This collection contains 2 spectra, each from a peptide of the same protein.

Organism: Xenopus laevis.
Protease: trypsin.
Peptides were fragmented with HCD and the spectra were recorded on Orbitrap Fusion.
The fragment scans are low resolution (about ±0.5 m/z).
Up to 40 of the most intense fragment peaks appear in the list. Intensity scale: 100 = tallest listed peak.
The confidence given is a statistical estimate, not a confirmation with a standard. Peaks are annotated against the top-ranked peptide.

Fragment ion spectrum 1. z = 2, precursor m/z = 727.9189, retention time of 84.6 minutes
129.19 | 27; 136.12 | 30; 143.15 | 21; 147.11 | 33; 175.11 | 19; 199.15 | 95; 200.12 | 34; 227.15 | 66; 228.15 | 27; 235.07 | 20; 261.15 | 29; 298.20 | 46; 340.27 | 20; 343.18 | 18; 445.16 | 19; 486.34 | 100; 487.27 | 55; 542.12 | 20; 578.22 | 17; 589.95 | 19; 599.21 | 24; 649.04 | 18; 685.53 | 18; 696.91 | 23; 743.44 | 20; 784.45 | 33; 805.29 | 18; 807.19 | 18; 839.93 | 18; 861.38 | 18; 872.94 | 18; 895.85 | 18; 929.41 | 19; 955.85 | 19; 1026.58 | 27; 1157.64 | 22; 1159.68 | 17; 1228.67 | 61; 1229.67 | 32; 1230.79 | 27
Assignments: 147.11 -> y1 +K, 486.34 -> y4 +PEL, 784.45 -> y7 +NAL, 1026.58 -> y9 +EL, 1157.64 -> y10 +M, 1228.67 -> y11 +A, 227.15 -> b2 +II, 298.20 -> b3 +A, 129.19 -> y1-18, 199.15 -> a2, 1229.67 -> y11+i
Ranking: {"IIAMELNALPELK": "99%"}

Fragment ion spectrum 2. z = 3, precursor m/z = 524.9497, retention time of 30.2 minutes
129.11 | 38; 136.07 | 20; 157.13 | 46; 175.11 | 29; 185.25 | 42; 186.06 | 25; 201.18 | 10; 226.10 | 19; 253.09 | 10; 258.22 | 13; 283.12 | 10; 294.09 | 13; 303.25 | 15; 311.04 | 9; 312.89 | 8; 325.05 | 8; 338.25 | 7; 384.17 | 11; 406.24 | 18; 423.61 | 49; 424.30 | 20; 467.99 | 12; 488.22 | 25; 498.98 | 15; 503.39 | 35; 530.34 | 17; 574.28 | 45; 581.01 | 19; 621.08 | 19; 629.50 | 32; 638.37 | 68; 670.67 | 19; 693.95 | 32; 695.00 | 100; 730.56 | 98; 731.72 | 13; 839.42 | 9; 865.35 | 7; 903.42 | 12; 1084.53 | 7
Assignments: 175.11 -> y1 +R, 201.18 -> y3(2+) +II, 488.22 -> y4 +S, 423.61 -> y7(2+) +SRD, 283.12 -> y7(3+), 574.28 -> y10(2+) +EGD, 638.37 -> y11(2+) +Q, 695.00 -> y12(2+) +I, 730.56 -> y13(2+) +A, 185.25 -> b2 +IA, 384.17 -> y3-17, 629.50 -> y11-18(2+), 157.13 -> a2 or y1-18
Ranking: {"IAIQEGDSRDSIIR": "99%"}

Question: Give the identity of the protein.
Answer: Leucine--tRNA ligase, cytoplasmic (lars1.L, Q6AX83).

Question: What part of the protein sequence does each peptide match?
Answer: IIAMELNALPELK (973-985), IAIQEGDSRDSIIR (1087-1100).

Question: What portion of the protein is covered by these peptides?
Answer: Coverage by residue: 27 of 1178 (2%).